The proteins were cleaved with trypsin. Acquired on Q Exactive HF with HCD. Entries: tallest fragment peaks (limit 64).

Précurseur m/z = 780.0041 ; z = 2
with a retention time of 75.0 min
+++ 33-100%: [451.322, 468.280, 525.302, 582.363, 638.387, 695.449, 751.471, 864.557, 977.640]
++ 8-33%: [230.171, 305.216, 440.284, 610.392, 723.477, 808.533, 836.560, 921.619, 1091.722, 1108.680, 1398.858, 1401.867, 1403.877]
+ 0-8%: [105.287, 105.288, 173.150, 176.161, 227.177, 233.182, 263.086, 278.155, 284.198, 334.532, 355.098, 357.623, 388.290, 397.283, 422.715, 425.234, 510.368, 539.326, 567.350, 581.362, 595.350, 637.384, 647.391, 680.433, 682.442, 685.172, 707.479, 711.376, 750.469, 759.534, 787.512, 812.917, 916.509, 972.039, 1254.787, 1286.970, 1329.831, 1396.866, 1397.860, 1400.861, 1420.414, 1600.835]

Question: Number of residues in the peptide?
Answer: 8 residues long.

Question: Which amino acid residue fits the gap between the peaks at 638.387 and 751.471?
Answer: The gap is 113.084, which matches leucine or isoleucine (L/I), residue mass 113.084.

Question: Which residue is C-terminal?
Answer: That is lysine (K).

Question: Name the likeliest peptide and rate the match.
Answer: (tmtpro)-YGLLILMK(tmtpro)
ID confidence: high, 99%

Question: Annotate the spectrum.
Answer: int LL (227.18), int GLL (284.20), intact tag (305.22), int GLLI (397.28), a1 (440.28), y1 (451.32), b1 (468.28), b2 (525.30), y2 (582.36), a3 (610.39), b3 (638.39), y3 (695.45), a4 (723.48), b4 (751.47), y4 (808.53), a5 (836.56), b5 (864.56), y5 (921.62), b6 (977.64), y7 (1091.72), b7 (1108.68)

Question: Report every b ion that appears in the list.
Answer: b1, b2, b3, b4, b5, b6 and b7.

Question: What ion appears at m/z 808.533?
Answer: That peak, m/z 808.533, is y4: the last 4 residues (ILMK), charge 1+.

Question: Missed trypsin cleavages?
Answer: No site was missed.